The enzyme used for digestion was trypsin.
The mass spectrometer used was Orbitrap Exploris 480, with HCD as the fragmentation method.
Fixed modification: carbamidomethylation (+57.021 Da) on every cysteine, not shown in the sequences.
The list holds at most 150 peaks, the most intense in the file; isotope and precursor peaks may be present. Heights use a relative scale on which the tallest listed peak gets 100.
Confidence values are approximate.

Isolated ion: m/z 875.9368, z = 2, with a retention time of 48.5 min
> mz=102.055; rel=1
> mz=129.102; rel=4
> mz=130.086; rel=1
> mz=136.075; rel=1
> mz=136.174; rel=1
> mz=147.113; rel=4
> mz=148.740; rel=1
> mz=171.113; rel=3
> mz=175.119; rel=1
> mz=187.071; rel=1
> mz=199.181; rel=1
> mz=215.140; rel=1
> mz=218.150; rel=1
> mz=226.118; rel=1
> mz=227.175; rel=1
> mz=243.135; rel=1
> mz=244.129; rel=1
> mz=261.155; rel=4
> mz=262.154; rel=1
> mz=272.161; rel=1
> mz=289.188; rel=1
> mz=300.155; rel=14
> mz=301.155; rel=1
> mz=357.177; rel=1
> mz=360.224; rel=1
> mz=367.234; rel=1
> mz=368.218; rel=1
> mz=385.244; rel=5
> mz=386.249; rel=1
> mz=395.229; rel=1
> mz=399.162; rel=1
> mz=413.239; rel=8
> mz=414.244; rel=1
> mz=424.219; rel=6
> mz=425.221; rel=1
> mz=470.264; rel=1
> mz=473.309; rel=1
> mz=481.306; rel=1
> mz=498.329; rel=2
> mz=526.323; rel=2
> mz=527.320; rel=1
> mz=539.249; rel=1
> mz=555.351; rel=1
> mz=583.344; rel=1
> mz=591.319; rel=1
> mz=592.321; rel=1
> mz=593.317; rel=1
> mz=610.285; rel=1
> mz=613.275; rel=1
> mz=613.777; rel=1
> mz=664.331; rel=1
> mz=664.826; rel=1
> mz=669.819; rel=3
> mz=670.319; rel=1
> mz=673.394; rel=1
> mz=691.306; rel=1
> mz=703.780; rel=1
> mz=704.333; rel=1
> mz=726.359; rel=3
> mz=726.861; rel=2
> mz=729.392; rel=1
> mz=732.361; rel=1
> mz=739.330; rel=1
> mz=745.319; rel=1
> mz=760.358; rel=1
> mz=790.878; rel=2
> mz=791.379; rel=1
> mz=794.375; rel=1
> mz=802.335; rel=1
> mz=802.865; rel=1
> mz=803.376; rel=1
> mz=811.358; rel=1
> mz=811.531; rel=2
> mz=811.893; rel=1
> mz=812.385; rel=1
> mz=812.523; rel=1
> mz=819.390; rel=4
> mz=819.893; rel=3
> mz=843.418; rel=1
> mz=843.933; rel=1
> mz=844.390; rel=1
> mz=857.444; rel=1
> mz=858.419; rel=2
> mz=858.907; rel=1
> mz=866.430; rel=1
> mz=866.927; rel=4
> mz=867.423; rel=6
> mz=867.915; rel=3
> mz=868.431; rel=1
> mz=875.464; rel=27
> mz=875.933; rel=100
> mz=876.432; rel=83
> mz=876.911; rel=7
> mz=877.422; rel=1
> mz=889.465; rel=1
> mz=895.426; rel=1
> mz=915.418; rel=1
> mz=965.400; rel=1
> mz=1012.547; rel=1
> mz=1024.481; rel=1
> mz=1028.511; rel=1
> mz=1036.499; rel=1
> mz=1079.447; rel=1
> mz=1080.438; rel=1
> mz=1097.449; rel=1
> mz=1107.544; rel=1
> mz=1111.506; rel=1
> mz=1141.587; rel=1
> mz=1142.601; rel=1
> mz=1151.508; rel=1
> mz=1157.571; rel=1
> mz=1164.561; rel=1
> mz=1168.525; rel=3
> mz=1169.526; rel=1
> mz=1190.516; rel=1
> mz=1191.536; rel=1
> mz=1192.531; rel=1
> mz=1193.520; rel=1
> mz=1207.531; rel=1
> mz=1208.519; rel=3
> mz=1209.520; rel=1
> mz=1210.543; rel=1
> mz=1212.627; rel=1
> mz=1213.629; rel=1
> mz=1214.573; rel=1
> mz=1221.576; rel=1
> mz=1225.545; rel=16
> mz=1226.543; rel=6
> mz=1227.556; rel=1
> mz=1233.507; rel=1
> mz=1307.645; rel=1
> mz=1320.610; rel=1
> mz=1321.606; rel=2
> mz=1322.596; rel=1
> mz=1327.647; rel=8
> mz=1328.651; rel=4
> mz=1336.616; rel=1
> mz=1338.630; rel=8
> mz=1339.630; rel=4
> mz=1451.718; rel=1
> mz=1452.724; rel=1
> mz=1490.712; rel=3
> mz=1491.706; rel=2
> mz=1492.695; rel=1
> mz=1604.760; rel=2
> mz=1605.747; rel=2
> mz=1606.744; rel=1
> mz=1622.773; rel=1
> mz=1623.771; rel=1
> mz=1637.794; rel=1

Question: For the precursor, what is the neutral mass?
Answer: 1749.859 Da; that is (m/z − 1.00728) times 2.

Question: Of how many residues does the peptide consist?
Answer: The peptide is 16 residues long.

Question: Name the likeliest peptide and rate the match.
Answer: IGEIIGGSEREADYNK, 0.99

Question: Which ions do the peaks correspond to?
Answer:
y1	147.113
y2	261.155
y3	424.219
y4	539.249
y5	610.285
y6	739.330
y7	895.426
y8	1024.481
y9	1111.506
y10	1168.525
y11	1225.545
y11^2+	613.275
y12	1338.630
y12^2+	669.819
y13	1451.718
y13^2+	726.359
y14^2+	790.878
y15	1637.794
y15^2+	819.390
b2	171.113
b3	300.155
b4	413.239
b5	526.323
b6	583.344
b10	1012.547
b11	1141.587
b12	1212.627
b13	1327.647
b13^2+	664.331
b14	1490.712
b15	1604.760
y1-H2O	129.102
y1-NH3	130.086
y2-NH3	244.129
y10-NH3	1151.508
y11-H2O	1207.531
y11-NH3	1208.519
y12-H2O	1320.610
y12-NH3	1321.606
b4-H2O	395.229
b15-NH3^2+	794.375
a3	272.161
a4	385.244
a5	498.329
a6	555.351
parent-H2O^2+	866.927
parent-NH3^2+	867.423
parent^2+	875.933
GE internal	187.071
II-CO internal	199.181
EI-CO internal	215.140
II internal	227.175
EI internal	243.135
immonium E	102.055
immonium Y	136.075
a4 isotope	386.249
b4 isotope	414.244
y3 isotope	425.221
y11^2+ isotope	613.777
b13^2+ isotope	664.826
y12^2+ isotope	670.319
y13^2+ isotope	726.861
y14^2+ isotope	791.379
y15^2+ isotope	819.893
parent^2+ isotope	876.432
b11 isotope	1142.601
y10 isotope	1169.526
y11-NH3 isotope	1209.520
b12 isotope	1213.629
y11 isotope	1226.543
y11 2nd isotope	1227.556
b13 isotope	1328.651
y12 isotope	1339.630
y13 isotope	1452.724
b14 isotope	1491.706